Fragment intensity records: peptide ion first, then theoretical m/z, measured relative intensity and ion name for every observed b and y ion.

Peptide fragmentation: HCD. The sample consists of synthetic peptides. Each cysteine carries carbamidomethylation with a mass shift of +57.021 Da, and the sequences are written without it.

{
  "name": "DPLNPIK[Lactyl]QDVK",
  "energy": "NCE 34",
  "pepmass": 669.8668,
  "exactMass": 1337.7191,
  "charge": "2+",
  "mz_array": [147.113, 213.087, 246.181, 326.171, 361.208, 401.737, 440.214, 450.263, 489.267, 507.285, 537.267, 612.353, 650.351, 689.383, 802.467, 850.467, 899.520, 978.525, 1013.563, 1093.552, 1126.647],
  "intensity_array": [9, 32, 14, 26, 5, 1, 18, 10, 12, 1, 1, 2, 2, 27, 8, 1, 100, 2, 34, 1, 8],
  "ion": ["y1", "b2", "y2", "b3", "y3", "y6^2", "b4", "y7^2", "y4", "y8^2", "b5", "y10^2", "b6", "y5", "y6", "b7", "y7", "b8", "y8", "b9", "y9"]
}

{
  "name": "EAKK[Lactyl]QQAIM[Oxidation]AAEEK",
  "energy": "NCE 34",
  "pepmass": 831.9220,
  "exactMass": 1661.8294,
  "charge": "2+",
  "mz_array": [147.113, 201.087, 276.155, 329.182, 405.198, 476.235, 529.298, 1134.546],
  "intensity_array": [35, 6, 45, 24, 38, 100, 14, 5],
  "ion": ["y1", "b2", "y2", "b3", "y3", "y4", "b4", "y10"]
}

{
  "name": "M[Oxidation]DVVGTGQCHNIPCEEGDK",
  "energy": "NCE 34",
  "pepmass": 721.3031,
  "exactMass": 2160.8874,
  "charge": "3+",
  "mz_array": [147.113, 262.140, 263.070, 319.161, 362.138, 448.204, 461.206, 577.246, 950.420, 1007.933],
  "intensity_array": [32, 8, 100, 25, 95, 13, 3, 10, 4, 5],
  "ion": ["y1", "y2", "b2", "y3", "b3", "y4", "b4", "y5", "y17^2", "y18^2"]
}

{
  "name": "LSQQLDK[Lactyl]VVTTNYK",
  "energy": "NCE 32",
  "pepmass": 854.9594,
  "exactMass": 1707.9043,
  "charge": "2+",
  "mz_array": [147.113, 201.123, 310.176, 329.182, 424.219, 457.241, 525.267, 570.325, 626.314, 685.352, 700.375, 725.383, 824.451, 885.468, 984.536, 1024.567, 1083.604, 1139.594, 1252.678, 1380.737],
  "intensity_array": [16, 15, 13, 12, 23, 25, 29, 4, 100, 2, 1, 57, 51, 2, 12, 17, 3, 43, 23, 15],
  "ion": ["y1", "b2", "y2", "b3", "y3", "b4", "y4", "b5", "y5", "b6", "b12^2", "y6", "y7", "b7", "b8", "y8", "b9", "y9", "y10", "y11"]
}

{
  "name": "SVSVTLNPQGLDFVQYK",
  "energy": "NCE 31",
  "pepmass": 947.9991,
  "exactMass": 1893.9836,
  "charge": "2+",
  "mz_array": [147.113, 187.108, 274.140, 310.176, 373.208, 438.235, 474.256, 537.303, 549.285, 587.340, 597.811, 654.833, 684.372, 711.375, 798.436, 799.398, 811.433, 904.483, 912.483, 969.504, 1097.563, 1194.615, 1308.658, 1421.742, 1457.763, 1522.790],
  "intensity_array": [33, 61, 24, 23, 7, 37, 15, 9, 6, 2, 16, 3, 39, 3, 1, 19, 4, 1, 6, 21, 8, 100, 22, 18, 2, 5],
  "ion": ["y1", "b2", "b3", "y2", "b4", "y3", "b5", "y4", "y9^2", "b6", "y10^2", "y11^2", "y5", "y12^2", "b8", "y6", "y14^2", "y16^2", "y7", "y8", "y9", "y10", "y11", "y12", "b14", "y13"]
}

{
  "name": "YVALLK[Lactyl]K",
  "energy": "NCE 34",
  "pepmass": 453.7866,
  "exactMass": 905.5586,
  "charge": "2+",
  "mz_array": [147.113, 263.139, 334.176, 347.229, 460.313, 573.397, 644.434, 743.503],
  "intensity_array": [30, 35, 8, 95, 45, 23, 100, 15],
  "ion": ["y1", "b2", "b3", "y2", "y3", "y4", "y5", "y6"]
}

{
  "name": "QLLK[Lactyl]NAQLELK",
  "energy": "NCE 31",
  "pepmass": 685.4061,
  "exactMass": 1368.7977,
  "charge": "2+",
  "mz_array": [147.113, 242.150, 260.197, 355.234, 370.719, 389.239, 434.748, 502.324, 508.293, 564.835, 621.377, 630.382, 669.393, 701.419, 740.430, 815.462, 868.489, 981.573, 1015.578, 1128.662, 1223.699, 1241.746],
  "intensity_array": [55, 53, 52, 32, 1, 15, 2, 19, 17, 8, 1, 15, 2, 37, 5, 100, 1, 1, 48, 44, 1, 5],
  "ion": ["y1", "b2", "y2", "b3", "b6^2", "y3", "b7^2", "y4", "y8^2", "y9^2", "y10^2", "y5", "b5", "y6", "b6", "y7", "b7", "b8", "y8", "y9", "b10", "y10"]
}

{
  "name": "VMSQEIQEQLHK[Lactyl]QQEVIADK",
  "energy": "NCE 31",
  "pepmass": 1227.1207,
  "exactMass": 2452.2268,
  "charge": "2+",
  "mz_array": [147.113, 231.116, 262.140, 318.148, 333.177, 446.207, 446.261, 545.329, 575.249, 802.430, 816.392, 930.489, 940.000, 954.960, 1004.521, 1068.550, 1073.493, 1130.605, 1154.068, 1177.586, 1267.664, 1323.636, 1380.748, 1523.752, 1637.849, 1651.811, 1765.908, 1779.869, 1908.912],
  "intensity_array": [41, 13, 49, 9, 100, 17, 76, 33, 39, 16, 5, 3, 41, 52, 44, 4, 5, 23, 4, 10, 54, 8, 3, 10, 3, 24, 17, 12, 3],
  "ion": ["y1", "b2", "y2", "b3", "y3", "b4", "y4", "y5", "b5", "y7", "b7", "y8", "y15^2", "b15^2", "y16^2", "y17^2", "b9", "y9", "b19^2", "y19^2", "y10", "b11", "y11", "b12", "y13", "b13", "y14", "b14", "b15"]
}

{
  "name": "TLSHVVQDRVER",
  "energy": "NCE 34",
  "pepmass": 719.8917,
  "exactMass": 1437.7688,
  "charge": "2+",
  "mz_array": [175.119, 215.139, 304.162, 403.230, 538.298, 637.367],
  "intensity_array": [100, 24, 31, 11, 28, 24],
  "ion": ["y1", "b2", "y2", "y3", "b5", "b6"]
}

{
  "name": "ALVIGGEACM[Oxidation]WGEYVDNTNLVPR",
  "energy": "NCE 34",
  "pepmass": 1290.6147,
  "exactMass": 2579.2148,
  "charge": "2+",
  "mz_array": [175.119, 185.128, 272.172, 284.197, 371.240, 813.458, 1027.553, 1190.616, 1376.680, 1562.760],
  "intensity_array": [46, 69, 100, 46, 23, 39, 22, 30, 62, 31],
  "ion": ["y1", "b2", "y2", "b3", "y3", "y7", "y9", "y10", "y12", "y13"]
}

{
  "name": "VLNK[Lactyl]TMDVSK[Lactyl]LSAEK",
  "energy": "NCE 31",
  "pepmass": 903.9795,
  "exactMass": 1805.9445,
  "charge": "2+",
  "mz_array": [147.113, 213.160, 276.155, 327.203, 347.193, 434.225, 487.255, 527.319, 547.309, 628.366, 740.882, 747.425, 759.407, 797.903, 834.457, 854.445, 874.434, 933.525, 1048.552, 1179.593, 1260.650, 1280.640, 1480.756, 1594.799],
  "intensity_array": [18, 51, 18, 34, 33, 89, 1, 46, 32, 8, 2, 33, 2, 6, 76, 3, 9, 30, 59, 65, 2, 100, 19, 17],
  "ion": ["y1", "b2", "y2", "b3", "y3", "y4", "b8^2", "b4", "y5", "b5", "y12^2", "y6", "b6", "y13^2", "y7", "y14^2", "b7", "y8", "y9", "y10", "b10", "y11", "y12", "y13"]
}